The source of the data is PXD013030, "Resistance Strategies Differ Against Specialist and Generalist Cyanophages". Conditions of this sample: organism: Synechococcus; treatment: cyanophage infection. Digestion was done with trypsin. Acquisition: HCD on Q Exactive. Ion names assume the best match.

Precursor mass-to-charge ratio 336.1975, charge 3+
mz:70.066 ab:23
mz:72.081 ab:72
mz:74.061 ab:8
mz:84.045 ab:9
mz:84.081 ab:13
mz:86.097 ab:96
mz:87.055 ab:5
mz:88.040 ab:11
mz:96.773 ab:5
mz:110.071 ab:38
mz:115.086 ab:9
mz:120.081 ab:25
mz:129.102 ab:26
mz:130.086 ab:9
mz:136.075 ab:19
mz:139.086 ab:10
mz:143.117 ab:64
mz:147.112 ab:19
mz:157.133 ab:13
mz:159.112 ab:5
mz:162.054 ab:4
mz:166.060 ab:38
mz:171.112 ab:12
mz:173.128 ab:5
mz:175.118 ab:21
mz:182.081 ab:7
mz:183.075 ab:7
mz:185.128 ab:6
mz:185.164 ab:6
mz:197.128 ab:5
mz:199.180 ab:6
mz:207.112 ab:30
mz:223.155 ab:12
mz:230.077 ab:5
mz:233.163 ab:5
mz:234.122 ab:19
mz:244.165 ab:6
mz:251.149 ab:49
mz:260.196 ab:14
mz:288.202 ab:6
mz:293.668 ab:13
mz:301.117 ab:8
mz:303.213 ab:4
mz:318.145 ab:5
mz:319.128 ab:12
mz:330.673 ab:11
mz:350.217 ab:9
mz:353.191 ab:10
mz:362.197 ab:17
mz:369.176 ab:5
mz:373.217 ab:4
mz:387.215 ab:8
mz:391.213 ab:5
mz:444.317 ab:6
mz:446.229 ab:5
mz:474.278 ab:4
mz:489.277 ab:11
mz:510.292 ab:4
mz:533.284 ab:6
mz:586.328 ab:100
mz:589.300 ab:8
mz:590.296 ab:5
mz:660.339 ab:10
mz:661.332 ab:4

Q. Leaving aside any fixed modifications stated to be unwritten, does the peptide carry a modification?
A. No.

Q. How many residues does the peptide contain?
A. It has 10 residues.

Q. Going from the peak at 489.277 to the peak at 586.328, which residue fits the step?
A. The distance between the peaks is 97.051, which fits the residue mass of proline (P), 97.053.

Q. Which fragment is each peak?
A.
m/z 70.066: P immonium
m/z 72.081: V immonium
m/z 86.097: L/I immonium
m/z 110.071: H immonium
m/z 143.117: a2
m/z 171.112: b2
m/z 175.118: y1
m/z 223.155: internal IH-CO
m/z 251.149: internal IH
m/z 288.202: y2
m/z 293.668: y6 2+
m/z 350.217: internal VIH
m/z 353.191: y7-H2O 2+
m/z 362.197: y7 2+
m/z 489.277: y5
m/z 586.328: y6

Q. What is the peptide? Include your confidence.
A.
  AVIHPGGSLR: near certain, 99%

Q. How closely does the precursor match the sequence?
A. The computed m/z is 336.1979; the error is therefore -1.3 ppm.

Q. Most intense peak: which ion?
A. The ion y6 accounts for m/z 586.328: the last 6 residues (PGGSLR), charge 1+.

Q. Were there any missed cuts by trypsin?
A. None present.

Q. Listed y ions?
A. y1, y2, y5, y6 and y7.